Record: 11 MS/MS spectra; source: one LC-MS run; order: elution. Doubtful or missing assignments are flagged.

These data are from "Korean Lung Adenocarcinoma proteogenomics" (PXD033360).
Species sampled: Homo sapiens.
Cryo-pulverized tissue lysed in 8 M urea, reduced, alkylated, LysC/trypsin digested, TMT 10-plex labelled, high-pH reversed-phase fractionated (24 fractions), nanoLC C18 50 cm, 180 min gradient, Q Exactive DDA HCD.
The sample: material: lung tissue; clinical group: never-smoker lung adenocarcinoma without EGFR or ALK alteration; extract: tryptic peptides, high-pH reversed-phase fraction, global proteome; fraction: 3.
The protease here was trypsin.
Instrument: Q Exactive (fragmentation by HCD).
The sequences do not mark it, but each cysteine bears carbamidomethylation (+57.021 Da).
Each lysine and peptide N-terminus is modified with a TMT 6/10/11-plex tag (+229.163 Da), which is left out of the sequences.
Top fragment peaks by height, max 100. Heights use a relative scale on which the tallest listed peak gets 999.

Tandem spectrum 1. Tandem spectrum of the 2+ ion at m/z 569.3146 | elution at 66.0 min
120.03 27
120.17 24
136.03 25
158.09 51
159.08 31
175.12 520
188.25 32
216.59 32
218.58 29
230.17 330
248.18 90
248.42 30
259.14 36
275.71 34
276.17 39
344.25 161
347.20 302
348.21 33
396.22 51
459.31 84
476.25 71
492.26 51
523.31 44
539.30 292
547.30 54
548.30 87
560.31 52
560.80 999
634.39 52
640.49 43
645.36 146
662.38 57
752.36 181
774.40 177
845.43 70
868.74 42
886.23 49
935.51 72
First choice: RFEEATR
Probability correct: 0.80
Marked peaks: 560.80: precursor-NH3^2; 175.12: y1; 230.17: tag ion; 347.20: y3; 752.36: y6; 774.40: b4-NH3; 645.36: b3-NH3; 476.25: y4; 845.43: b5-NH3; 662.38: b3; 634.39: a3; 560.31: precursor-H2O^2; 158.09: y1-NH3; 396.22: b4^2; 276.17: y2; 259.14: y2-NH3

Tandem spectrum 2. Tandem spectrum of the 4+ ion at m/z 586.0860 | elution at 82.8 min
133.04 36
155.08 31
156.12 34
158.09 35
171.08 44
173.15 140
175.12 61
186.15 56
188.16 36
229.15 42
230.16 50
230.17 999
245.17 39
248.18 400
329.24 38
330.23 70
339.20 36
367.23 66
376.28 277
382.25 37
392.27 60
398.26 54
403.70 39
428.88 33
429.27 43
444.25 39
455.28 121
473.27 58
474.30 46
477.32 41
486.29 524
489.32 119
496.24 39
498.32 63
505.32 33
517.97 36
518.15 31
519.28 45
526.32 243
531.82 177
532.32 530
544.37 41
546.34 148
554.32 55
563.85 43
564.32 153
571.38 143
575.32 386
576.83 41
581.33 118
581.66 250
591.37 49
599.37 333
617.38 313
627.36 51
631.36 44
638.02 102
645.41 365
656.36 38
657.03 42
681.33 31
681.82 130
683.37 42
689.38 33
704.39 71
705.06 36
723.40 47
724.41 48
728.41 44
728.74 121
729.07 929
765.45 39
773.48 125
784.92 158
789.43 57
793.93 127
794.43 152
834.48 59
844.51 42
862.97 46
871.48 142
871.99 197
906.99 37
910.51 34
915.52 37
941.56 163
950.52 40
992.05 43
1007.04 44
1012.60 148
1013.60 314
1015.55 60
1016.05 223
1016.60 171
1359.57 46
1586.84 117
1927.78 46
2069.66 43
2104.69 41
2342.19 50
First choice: unknown

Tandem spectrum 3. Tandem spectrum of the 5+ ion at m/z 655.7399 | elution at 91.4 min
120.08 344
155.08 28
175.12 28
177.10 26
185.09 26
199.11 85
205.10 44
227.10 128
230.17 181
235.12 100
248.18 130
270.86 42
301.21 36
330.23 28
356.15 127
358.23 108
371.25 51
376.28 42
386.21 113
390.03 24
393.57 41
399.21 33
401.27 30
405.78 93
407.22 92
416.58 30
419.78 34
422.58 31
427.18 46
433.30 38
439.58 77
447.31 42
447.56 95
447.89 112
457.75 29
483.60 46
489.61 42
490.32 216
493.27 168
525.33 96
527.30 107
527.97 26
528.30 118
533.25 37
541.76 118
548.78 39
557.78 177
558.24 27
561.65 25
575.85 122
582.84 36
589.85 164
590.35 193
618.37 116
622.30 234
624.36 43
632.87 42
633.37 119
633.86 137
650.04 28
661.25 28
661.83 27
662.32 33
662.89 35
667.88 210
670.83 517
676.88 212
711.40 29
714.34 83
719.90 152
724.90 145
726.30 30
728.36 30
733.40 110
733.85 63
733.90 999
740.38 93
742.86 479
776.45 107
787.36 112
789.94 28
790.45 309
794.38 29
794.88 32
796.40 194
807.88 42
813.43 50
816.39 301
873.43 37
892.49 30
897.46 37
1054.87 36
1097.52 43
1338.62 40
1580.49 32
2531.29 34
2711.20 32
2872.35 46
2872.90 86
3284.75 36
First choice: AM[+15.9949]KPPGGESSNLFGSPEEATPSSRPNR
Probability correct: 0.90
Protein: Jupiter microtubule associated homolog 2 (JPT2, Q9H910)
Marked peaks: 670.83: y12^2; 742.86: y14^2; 120.08: imm(F); 816.39: y15^2; 622.30: y11^2; 796.40: y7-NH3; 230.17: tag ion; 557.78: y10^2; 493.27: y9^2; 356.15: internal PEE; 386.21: y3; 447.89: y12^3+i; 447.56: y12^3; 407.22: y7^2; 714.34: y13^2; 733.85: y14-H2O^2; 813.43: y7; 427.18: internal PEEA; 807.88: y15-NH3^2; 548.78: y10-H2O^2; 897.46: y8-NH3; 301.21: b1; 662.32: y12-NH3^2; 457.75: y8^2; 175.12: y1; 661.83: y12-H2O^2

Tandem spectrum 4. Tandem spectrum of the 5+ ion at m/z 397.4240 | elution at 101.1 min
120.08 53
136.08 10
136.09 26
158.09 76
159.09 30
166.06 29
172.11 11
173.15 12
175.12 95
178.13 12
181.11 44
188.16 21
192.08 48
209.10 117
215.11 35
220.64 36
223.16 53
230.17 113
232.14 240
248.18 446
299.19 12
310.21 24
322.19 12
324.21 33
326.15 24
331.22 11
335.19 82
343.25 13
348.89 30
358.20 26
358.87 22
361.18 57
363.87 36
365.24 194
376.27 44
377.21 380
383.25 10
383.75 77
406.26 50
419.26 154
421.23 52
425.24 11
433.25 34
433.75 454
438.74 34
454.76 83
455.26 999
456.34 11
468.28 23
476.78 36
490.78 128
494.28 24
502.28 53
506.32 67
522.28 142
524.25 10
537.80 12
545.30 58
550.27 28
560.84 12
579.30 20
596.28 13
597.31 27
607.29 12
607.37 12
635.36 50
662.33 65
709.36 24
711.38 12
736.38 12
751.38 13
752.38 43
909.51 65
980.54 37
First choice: unidentified

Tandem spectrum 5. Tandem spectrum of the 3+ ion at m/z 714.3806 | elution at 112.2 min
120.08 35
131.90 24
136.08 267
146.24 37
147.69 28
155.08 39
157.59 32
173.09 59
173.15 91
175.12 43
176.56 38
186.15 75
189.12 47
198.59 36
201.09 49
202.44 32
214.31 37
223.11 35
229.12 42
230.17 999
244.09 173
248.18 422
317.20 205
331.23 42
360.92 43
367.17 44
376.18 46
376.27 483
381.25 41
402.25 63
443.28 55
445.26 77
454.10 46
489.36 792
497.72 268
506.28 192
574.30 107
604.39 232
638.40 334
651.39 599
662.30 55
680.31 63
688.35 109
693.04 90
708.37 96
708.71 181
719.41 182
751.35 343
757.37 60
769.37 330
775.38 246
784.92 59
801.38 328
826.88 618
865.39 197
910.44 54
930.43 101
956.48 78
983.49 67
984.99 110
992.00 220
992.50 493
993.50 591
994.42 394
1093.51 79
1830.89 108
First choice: SQENSYQSRLDDLK
Probability correct: 0.98
Protein: Laminin subunit gamma-2 (LAMC2, Q13753)
Marked peaks: 230.17: tag ion; 489.36: y2; 826.88: b12^2; 376.27: y1; 769.37: b11^2; 136.08: imm(Y); 775.38: b5; 604.39: y3; 317.20: b1; 719.41: y4; 708.71: precursor-NH3^3; 688.35: b4; 574.30: b3; 708.37: precursor-H2O^3; 445.26: b2; 757.37: b5-H2O

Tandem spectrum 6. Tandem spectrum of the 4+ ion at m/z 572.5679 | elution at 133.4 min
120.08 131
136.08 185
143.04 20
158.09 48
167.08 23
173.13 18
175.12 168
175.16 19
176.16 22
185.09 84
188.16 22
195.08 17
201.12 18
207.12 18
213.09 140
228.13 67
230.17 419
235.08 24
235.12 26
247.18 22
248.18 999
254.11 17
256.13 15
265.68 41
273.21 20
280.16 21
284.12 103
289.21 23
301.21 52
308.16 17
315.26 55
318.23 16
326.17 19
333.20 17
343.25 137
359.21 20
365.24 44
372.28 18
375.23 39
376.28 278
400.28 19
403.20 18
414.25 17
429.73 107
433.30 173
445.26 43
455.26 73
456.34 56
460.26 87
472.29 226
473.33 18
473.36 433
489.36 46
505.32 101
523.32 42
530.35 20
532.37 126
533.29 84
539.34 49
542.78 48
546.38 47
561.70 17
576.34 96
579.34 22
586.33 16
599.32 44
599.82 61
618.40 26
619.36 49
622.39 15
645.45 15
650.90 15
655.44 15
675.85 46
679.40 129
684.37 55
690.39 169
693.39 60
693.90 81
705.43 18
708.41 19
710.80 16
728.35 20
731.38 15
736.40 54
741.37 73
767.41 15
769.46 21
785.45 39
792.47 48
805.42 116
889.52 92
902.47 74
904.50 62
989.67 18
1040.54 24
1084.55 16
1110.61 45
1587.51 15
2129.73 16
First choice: no reliable match

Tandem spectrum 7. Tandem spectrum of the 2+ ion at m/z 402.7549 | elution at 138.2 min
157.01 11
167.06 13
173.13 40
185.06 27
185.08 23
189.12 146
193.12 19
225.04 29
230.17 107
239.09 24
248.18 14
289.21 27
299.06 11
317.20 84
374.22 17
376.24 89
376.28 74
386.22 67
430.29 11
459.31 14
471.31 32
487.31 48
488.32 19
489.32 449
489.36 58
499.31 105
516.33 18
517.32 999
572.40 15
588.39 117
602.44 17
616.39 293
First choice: no peptide assigned

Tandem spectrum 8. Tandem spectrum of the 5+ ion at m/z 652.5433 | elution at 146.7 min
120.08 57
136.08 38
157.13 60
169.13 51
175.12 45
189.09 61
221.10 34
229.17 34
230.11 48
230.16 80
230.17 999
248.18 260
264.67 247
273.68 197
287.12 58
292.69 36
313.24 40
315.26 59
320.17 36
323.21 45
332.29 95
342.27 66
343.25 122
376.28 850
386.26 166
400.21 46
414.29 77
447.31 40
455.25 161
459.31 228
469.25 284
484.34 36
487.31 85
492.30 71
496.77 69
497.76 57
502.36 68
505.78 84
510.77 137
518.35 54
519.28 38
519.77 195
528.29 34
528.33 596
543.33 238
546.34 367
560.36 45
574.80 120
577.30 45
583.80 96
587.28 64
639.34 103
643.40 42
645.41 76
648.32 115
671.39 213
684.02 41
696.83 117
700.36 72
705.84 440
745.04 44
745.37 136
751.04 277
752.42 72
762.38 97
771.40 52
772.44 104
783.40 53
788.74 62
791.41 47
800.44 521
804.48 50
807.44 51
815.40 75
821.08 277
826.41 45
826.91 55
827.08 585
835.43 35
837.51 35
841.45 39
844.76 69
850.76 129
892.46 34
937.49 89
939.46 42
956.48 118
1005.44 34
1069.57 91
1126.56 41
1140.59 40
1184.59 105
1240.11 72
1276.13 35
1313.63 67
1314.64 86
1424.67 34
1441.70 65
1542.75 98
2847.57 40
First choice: IAEQEHTQEDLQQLRSDLDAVSM[+15.9949]K
Probability correct: 0.90
Protein: Microtubule-actin cross-linking factor 1, isoforms 1/2/3/4/5 (MACF1, Q9UPN3)
Marked peaks: 230.17: tag ion; 376.28: y1; 827.08: b19^3; 800.44: b5; 705.84: b10^2; 546.34: y3-CH4SO; 469.25: b6^2; 751.04: b17^3; 543.33: b3; 459.31: y2-CH4SO; 671.39: b4; 519.77: b7^2; 510.77: b7-H2O^2; 850.76: b20^3; 343.25: b1; 574.80: b8-H2O^2; 696.83: b10-H2O^2; 648.32: b9^2; 772.44: a5; 762.38: b11^2; 583.80: b8^2; 937.49: b6; 414.29: b2; 645.41: y4-CH4SO; 1240.11: b19^2; 788.74: b18^3; 315.26: a1; 826.91: b12^2+i; 783.40: b5-NH3; 230.11: internal TQ; 826.41: b12^2; 643.40: a4

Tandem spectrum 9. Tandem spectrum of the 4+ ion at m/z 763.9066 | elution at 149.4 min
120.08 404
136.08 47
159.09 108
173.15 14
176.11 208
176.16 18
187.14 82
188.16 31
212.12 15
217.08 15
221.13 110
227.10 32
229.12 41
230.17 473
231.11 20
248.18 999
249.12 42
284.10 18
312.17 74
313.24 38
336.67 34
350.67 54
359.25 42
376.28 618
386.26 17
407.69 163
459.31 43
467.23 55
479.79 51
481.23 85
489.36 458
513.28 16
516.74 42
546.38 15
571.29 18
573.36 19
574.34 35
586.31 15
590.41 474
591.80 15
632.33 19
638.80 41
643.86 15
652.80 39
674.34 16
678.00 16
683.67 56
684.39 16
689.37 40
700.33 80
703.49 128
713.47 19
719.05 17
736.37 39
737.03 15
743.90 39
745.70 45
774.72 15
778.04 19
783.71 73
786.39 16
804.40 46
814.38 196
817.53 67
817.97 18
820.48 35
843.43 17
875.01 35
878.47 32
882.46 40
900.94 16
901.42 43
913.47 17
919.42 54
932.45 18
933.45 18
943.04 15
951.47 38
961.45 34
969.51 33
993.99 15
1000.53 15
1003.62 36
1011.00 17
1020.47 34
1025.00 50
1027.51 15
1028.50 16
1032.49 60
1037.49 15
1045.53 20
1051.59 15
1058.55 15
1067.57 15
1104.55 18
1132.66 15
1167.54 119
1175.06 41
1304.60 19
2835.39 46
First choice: unknown

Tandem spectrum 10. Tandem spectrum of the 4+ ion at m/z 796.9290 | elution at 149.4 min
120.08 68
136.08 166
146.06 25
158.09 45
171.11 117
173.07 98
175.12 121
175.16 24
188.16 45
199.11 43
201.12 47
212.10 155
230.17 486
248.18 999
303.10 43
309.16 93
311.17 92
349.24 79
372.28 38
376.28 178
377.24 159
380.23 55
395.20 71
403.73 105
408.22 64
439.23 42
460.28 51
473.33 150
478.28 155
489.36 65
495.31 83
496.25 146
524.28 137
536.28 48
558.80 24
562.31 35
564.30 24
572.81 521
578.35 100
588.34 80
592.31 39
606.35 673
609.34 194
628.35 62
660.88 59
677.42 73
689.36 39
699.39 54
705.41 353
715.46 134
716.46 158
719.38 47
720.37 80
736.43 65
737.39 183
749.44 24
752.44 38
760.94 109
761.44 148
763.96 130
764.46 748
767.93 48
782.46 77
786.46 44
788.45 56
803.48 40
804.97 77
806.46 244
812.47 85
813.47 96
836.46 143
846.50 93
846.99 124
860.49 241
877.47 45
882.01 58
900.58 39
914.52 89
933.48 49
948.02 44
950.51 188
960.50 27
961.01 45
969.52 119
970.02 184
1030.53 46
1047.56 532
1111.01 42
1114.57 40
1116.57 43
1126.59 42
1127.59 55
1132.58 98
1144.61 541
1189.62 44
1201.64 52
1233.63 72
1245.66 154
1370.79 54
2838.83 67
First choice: unknown

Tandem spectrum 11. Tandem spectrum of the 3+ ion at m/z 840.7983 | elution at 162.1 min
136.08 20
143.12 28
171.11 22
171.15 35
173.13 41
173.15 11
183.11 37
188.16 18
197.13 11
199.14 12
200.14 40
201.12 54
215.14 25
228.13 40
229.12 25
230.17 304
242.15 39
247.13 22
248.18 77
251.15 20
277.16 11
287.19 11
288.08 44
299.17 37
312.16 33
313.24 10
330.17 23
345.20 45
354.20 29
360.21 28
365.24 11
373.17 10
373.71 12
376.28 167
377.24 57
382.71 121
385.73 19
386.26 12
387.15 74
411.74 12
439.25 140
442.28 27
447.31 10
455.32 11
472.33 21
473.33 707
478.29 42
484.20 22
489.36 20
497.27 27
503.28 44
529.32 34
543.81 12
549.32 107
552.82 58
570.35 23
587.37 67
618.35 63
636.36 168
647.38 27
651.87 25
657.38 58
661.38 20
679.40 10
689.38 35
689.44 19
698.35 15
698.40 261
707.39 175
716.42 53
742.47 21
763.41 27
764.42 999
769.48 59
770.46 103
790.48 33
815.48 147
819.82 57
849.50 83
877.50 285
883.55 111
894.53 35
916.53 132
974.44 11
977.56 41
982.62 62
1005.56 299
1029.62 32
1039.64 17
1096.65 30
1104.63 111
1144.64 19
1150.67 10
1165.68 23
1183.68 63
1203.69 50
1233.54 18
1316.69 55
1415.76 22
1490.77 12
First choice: unassigned